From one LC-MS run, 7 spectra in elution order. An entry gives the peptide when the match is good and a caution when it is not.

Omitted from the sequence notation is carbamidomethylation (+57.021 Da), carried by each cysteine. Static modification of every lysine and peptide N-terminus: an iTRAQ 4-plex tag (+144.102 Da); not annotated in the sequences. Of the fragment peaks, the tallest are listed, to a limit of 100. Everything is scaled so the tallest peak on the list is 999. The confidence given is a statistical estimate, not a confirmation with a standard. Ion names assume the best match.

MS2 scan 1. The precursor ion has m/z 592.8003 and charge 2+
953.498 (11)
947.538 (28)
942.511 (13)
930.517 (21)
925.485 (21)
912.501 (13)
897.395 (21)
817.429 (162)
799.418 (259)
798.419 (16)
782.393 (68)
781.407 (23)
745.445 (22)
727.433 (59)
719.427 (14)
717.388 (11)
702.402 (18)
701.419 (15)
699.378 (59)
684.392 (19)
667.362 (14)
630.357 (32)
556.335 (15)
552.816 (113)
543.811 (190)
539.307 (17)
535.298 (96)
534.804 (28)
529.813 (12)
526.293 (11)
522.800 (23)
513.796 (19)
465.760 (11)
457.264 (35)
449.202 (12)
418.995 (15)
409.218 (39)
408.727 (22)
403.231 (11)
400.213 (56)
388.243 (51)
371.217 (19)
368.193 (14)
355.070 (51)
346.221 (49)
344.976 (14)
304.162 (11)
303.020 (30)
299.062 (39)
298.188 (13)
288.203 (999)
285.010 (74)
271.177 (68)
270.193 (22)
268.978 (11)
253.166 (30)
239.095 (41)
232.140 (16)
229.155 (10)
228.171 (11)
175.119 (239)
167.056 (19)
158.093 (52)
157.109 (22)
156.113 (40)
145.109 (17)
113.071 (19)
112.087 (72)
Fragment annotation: 175.119 = y1 +R, 288.203 = y2 +L, 403.231 = y3 +D, 630.357 = y5 +VQ, 232.140 = b1 +S, 388.243 = b2 +R, 897.395 = b6, 449.202 = b6(2+), 157.109 = y1-H2O, 158.093 = y1-NH3, 270.193 = y2-H2O, 271.177 = y2-NH3, 699.378 = y6-H3PO4, 371.217 = b2-NH3, 457.264 = b3-H3PO4, 556.335 = b4-H3PO4, 684.392 = b5-H3PO4, 799.418 = b6-H3PO4, 400.213 = b6-H3PO4(2+), 912.501 = b7-H3PO4, 543.811 = precursor-H3PO4(2+), 112.087 = imm. R-NH3, 145.109 = cleaved tag
Peptide: SRS(ph)VQDLR
Probability correct: 99%
Other contenders: none
Monoisotopic mass: 1183.5832 Da
Share of listed intensity explained: 62%
Bond coverage: 6 of 7
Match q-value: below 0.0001

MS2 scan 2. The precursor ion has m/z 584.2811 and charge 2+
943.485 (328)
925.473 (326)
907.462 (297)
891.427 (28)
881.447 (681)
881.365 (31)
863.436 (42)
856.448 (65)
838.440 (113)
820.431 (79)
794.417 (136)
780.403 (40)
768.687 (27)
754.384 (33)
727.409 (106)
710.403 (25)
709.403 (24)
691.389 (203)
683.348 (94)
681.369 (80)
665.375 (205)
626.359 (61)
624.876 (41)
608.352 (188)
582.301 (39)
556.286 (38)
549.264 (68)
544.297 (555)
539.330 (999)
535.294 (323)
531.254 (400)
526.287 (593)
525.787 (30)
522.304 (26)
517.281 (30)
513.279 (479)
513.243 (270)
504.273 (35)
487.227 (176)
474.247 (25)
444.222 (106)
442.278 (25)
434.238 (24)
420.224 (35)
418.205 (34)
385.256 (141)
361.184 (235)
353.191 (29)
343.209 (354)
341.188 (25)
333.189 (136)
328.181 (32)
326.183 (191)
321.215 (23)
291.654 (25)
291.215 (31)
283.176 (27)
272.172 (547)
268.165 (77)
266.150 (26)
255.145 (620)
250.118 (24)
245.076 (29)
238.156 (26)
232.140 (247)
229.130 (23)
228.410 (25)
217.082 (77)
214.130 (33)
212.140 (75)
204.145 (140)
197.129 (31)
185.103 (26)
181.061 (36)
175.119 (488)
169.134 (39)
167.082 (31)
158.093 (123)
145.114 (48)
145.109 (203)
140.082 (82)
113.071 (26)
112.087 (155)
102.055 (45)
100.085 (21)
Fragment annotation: 175.119 = y1 +R, 272.172 = y2 +P, 343.209 = y3 +A, 442.278 = y4 +V, 539.330 = y5 +P, 232.140 = b1 +S, 361.184 = b2 +E, 158.093 = y1-NH3, 255.145 = y2-NH3, 326.183 = y3-NH3, 522.304 = y5-NH3, 608.352 = y6-H3PO4, 709.403 = y7-H3PO4, 838.440 = y8-H3PO4, 444.222 = b3-H2O, 531.254 = b4-H3PO4, 204.145 = a1, 333.189 = a2, 434.238 = a3, 535.294 = precursor-H3PO4(2+), 169.134 = internal-PV-CO, 197.129 = internal-PV, 268.165 = internal-PVA, 102.055 = imm. E, 112.087 = imm. R-NH3, 145.109 = cleaved tag
Peptide: SETS(ph)PVAPR
Probability correct: 60%
Other contenders: SET(ph)SPVAPR - 35%; S(ph)ETSPVAPR - 5%

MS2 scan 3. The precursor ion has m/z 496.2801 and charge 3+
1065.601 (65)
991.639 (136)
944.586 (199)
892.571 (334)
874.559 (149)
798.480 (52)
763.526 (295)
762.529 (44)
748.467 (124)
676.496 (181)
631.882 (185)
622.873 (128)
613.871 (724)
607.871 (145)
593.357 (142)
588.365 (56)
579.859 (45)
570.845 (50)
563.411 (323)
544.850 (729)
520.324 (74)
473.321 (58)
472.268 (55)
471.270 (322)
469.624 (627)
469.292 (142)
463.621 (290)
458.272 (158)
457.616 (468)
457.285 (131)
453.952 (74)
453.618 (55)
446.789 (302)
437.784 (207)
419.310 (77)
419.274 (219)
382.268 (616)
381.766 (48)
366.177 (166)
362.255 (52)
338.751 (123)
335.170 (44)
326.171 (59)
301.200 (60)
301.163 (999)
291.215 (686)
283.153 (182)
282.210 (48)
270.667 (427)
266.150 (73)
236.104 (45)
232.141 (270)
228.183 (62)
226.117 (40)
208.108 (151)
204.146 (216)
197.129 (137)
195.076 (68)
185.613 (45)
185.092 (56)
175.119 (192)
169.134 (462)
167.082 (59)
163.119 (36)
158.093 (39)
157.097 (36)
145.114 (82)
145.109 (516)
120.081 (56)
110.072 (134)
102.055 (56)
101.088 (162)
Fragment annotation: 291.215 = y1 +K, 563.411 = y2 +K, 282.210 = y2(2+), 676.496 = y3 +L, 338.751 = y3(2+), 763.526 = y4 +S, 382.268 = y4(2+), 892.571 = y5 +E, 446.789 = y5(2+), 991.639 = y6 +V, 544.850 = y7(2+) +P, 232.141 = b1 +S, 874.559 = y5-H2O, 437.784 = y5-H2O(2+), 301.163 = b2-H3PO4, 204.146 = a1, 463.621 = precursor-H3PO4(3+), 169.134 = internal-PV-CO, 197.129 = internal-PV, 326.171 = internal-PVE, 473.321 = internal-SLK, 798.480 = internal-PVESLK, 102.055 = imm. E, 145.109 = cleaved tag
Peptide: SS(ph)PVESLKK
Probability correct: 95%
Other contenders: none
Monoisotopic mass: 1485.8169 Da
Share of listed intensity explained: 52%
Bond coverage: 8 of 8

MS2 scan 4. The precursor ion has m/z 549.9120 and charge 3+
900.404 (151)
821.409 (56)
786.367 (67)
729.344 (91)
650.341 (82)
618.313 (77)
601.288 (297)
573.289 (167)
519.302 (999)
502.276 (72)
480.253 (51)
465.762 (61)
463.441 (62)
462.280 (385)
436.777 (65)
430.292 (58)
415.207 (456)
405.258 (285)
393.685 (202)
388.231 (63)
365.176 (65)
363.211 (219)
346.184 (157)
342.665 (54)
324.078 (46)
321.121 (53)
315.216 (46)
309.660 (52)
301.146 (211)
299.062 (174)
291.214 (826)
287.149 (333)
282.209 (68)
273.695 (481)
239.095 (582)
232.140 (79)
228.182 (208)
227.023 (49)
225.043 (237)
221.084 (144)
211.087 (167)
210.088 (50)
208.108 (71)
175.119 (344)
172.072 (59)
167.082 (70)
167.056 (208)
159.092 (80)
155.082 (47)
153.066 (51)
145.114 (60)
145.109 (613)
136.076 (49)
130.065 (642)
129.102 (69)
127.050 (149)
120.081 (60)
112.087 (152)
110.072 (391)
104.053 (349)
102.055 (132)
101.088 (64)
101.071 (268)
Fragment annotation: 291.214 = y1 +K, 405.258 = y2 +N, 462.280 = y3 +G, 519.302 = y4 +G, 650.341 = y5 +M, 821.409 = y7 +GN, 232.140 = b1 +S, 346.184 = b2 +N, 388.231 = y2-NH3, 502.276 = y4-NH3, 415.207 = b3-H3PO4, 601.288 = b4-H3PO4, 729.344 = b5-H3PO4, 786.367 = b6-H3PO4, 900.404 = b7-H3PO4, 101.071 = imm. Q, 104.053 = imm. M, 159.092 = imm. W, 145.109 = cleaved tag
Peptide: SNS(ph)WQGNMGGNK
Probability correct: 99%
Other contenders: none
Monoisotopic mass: 1646.7116 Da
Share of listed intensity explained: 45%
Bond coverage: 8 of 11
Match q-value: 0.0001

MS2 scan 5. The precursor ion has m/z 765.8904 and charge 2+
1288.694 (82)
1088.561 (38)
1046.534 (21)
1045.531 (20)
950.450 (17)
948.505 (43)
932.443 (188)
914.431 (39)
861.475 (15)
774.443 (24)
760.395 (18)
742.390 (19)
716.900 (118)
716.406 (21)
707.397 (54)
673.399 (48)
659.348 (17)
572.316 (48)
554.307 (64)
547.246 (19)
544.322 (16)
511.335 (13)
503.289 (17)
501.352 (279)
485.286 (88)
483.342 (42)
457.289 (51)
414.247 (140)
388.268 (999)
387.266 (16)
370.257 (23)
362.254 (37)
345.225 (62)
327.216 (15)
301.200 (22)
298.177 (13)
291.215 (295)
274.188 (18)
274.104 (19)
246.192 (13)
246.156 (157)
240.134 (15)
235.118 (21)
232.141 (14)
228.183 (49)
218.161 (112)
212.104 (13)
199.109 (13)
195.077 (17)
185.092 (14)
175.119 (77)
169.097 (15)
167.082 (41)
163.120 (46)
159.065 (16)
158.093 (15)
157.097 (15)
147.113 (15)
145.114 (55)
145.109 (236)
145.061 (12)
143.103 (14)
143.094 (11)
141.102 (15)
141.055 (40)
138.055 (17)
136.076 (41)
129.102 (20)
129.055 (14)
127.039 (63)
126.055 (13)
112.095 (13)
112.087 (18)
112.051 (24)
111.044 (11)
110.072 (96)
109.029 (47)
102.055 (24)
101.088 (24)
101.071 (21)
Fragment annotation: 291.215 = y1 +K, 388.268 = y2 +P, 501.352 = y3 +L, 673.399 = y5 +GD, 774.443 = y6 +T, 861.475 = y7 +S, 948.505 = y8 +S, 246.156 = b1 +T, 345.225 = b2 +V, 274.188 = y1-NH3, 370.257 = y2-H2O, 483.342 = y3-H2O, 1088.561 = y10-H3PO4, 327.216 = b2-H2O, 414.247 = b3-H3PO4, 485.286 = b4-H3PO4, 572.316 = b5-H3PO4, 659.348 = b6-H3PO4, 760.395 = b7-H3PO4, 932.443 = b9-H3PO4, 1045.531 = b10-H3PO4, 218.161 = a1, 716.900 = precursor-H3PO4(2+), 274.104 = internal-TGD, 145.109 = cleaved tag, 1046.534 = b10-H3PO4 13C
Peptide: TVS(ph)ASSTGDLPK
Probability correct: 95%
Other contenders: none
Monoisotopic mass: 1529.7582 Da
Share of listed intensity explained: 67%
Bond coverage: 9 of 11
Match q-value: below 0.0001

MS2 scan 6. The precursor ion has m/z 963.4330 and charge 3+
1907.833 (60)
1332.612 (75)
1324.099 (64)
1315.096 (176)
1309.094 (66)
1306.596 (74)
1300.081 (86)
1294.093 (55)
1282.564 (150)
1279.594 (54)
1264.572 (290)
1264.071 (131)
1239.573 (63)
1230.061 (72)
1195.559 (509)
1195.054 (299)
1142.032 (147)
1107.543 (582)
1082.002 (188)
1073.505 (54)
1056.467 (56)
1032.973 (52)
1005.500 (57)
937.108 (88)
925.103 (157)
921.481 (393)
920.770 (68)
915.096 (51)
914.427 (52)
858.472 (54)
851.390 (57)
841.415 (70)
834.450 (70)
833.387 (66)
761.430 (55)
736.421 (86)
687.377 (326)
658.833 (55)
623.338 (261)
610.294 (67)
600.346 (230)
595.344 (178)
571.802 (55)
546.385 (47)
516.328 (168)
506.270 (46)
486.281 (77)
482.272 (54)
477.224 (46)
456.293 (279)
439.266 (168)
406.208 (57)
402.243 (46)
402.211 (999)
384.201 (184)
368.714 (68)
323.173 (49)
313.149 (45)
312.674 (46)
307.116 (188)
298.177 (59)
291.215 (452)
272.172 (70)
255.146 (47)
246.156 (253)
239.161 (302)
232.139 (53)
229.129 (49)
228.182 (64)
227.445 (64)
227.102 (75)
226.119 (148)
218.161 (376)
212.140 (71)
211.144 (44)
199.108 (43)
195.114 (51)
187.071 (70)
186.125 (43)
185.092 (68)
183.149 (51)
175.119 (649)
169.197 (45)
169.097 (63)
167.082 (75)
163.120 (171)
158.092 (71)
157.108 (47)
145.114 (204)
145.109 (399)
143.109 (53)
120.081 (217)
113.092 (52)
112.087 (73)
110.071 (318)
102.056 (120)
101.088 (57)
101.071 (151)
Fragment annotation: 175.119 = y1 +R, 456.293 = y4 +PLA, 600.346 = y6 +GS, 687.377 = y7 +S, 834.450 = y8 +F, 921.481 = y9 +S, 1107.543 = y11 +GE, 1907.833 = y20, 1082.002 = y22(2+) +VR, 1195.054 = y24(2+) +PE, 246.156 = b1 +T, 1279.594 = b11, 157.108 = y1-H2O, 158.092 = y1-NH3, 229.129 = y2-NH3, 439.266 = y4-NH3, 1073.505 = y22-NH3(2+), 402.211 = b3-H3PO4, 218.161 = a1, 298.177 = internal-SPL, 482.272 = internal-PEVR, 102.056 = imm. E, 112.087 = imm. R-NH3, 120.081 = imm. F, 145.109 = cleaved tag, 1195.559 = y24(2+) 13C
Peptide: TSS(ph)PEVRPGSGSENGDGESFSGSPLAR
Probability correct: 85%
Other contenders: none
Monoisotopic mass: 2887.2743 Da
Share of listed intensity explained: 48%
Bond coverage: 12 of 26

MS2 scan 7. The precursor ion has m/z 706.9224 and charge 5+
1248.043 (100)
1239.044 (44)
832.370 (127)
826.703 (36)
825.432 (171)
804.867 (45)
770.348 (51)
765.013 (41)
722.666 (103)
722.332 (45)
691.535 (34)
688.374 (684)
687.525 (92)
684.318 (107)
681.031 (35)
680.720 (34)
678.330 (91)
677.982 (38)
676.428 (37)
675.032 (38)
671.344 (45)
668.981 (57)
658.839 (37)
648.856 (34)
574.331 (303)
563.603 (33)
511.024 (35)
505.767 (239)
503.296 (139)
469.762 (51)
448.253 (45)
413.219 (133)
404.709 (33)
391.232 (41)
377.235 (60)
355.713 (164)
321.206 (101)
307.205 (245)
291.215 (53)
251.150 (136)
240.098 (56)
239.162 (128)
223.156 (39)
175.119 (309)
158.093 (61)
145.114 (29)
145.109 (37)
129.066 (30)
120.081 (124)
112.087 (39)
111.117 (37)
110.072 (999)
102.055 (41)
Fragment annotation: 175.119 = y1 +R, 503.296 = y4 +TNL, 574.331 = y5 +A, 688.374 = y6 +N, 825.432 = y7 +H, 413.219 = y7(2+), 469.762 = y8(2+) +L, 321.206 = b3(2+) +KSH, 158.093 = y1-NH3, 671.344 = y6-NH3, 355.713 = b4-H3PO4(2+), 391.232 = b5-H3PO4(2+), 448.253 = b6-H3PO4(2+), 505.767 = b7-H3PO4(2+), 678.330 = b10-H3PO4(2+), 1248.043 = b20-H3PO4(2+), 129.066 = internal-GA, 223.156 = internal-LH-CO, 251.150 = internal-LH, 102.055 = imm. E, 110.072 = imm. H, 112.087 = imm. R-NH3, 120.081 = imm. F, 145.109 = cleaved tag
Peptide: KSHS(ph)ANDSEEFFREDDSGADLHNATNLR
Probability correct: 55%
Other contenders: KS(ph)HSANDSEEFFREDDSGADLHNATNLR - 35%

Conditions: In terms of species, the sample is from Mus musculus. The study asks how type I interferon (IFN-α) changes protein phosphorylation in the brain. Primary mouse microglia and astrocytes were treated with IFN-α for 0, 5, 15 and 30 min, and cerebella of transgenic GIFN39 mice with brain-targeted IFN-α production were compared with wild-type mice. Conditions were multiplexed with isobaric labels, and peptides were split into phospho-enriched and non-phosphorylated populations with HILIC fractionation. Recorded for this sample: material: primary astrocytes; extract: singly phosphorylated peptides; fraction: 2. Proteins were subjected to digestion with trypsin. What were the spectra measured on? Q Exactive.